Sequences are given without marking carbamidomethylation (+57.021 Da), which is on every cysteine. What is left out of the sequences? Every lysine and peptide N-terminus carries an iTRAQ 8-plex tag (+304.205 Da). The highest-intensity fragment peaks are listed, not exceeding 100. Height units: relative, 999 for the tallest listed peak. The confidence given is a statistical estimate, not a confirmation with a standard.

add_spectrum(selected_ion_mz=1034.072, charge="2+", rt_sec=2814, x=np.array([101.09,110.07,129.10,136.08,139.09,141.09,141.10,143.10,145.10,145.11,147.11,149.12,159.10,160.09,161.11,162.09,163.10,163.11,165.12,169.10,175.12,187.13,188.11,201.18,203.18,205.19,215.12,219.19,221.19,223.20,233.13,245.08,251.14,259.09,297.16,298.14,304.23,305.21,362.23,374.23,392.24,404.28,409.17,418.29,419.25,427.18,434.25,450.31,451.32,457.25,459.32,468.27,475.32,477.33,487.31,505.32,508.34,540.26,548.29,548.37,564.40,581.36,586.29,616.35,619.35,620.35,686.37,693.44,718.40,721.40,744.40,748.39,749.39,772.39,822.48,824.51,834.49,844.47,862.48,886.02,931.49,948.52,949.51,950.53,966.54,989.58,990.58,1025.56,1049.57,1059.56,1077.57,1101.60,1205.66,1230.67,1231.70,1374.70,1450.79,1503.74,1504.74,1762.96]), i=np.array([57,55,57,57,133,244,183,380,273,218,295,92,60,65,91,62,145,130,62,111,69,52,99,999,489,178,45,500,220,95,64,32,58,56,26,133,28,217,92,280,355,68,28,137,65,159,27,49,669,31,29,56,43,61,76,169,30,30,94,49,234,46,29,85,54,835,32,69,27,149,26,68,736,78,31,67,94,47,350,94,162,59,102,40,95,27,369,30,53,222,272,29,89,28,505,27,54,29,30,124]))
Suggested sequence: SLDEISQPAQ(deam)ELK
ID confidence: 99%
Lower-ranked matches: none
Calculated monoisotopic mass: 2066.1357 Da
Bond coverage: 11 of 12
Species: Homo sapiens
Order not fixed by the main ion series: P8-A9
Fragment assignments:
297.16	internal-QPA
298.14	internal-PAQ(deam)
305.21	intact tag
392.24	b1
427.18	internal-PAQ(deam)E
451.32	y1
477.33	a2
487.31	b2-H2O
505.32	b2
540.26	internal-PAQ(deam)EL
564.40	y2
620.35	b3
693.44	y3
721.40	a4
749.39	b4
822.48	y4
834.49	a5
844.47	b5-H2O
862.48	b5
931.49	b6-H2O
949.51	b6
990.58	y6
1025.56	prec-NH3++
1049.57	a7
1059.56	b7-H2O
1077.57	b7
1101.60	y7-NH3
1205.66	y8
1374.70	b10
1503.74	b11
1504.74	b11 isotope

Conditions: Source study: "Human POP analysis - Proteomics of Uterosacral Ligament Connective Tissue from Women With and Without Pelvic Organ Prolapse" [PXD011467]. Sample: Homo sapiens. Sample conditions: material: uterosacral ligament connective tissue. The peptides result from digestion with trypsin. The instrument in this experiment was Q Exactive.